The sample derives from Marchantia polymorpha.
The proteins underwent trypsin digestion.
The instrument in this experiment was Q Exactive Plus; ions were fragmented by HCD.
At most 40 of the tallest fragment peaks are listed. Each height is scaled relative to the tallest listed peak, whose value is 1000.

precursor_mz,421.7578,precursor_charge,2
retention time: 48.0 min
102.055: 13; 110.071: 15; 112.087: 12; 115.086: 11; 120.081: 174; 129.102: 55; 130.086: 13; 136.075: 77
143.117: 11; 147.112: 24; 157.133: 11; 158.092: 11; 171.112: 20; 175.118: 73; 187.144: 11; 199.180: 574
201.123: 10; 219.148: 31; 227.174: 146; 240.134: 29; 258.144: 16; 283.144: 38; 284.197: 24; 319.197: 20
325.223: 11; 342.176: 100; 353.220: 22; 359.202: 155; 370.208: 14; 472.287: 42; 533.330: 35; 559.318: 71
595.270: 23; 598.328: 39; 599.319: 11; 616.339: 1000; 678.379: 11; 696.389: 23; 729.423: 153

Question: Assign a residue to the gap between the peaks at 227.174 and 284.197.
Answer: Measured gap 57.023 versus residue mass 57.021: a match to glycine (G).

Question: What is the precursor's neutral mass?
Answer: From (m/z − 1.00728) × 2 we get 841.501 Da.

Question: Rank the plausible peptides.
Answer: LLGSIPSR (prob. 0.99)

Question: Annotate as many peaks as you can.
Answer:
* 175.12 = y1
* 359.20 = y3
* 472.29 = y4
* 559.32 = y5
* 616.34 = y6
* 729.42 = y7
* 227.17 = b2
* 284.20 = b3
* 158.09 = y1-NH3
* 342.18 = y3-NH3
* 598.33 = y6-H2O
* 353.22 = b4-H2O
* 199.18 = a2
* 143.12 = internal LG-CO
* 171.11 = internal LG
* 201.12 = internal SI
* 240.13 = internal LGS-H2O
* 258.14 = internal LGS
* 112.09 = imm(R-NH3)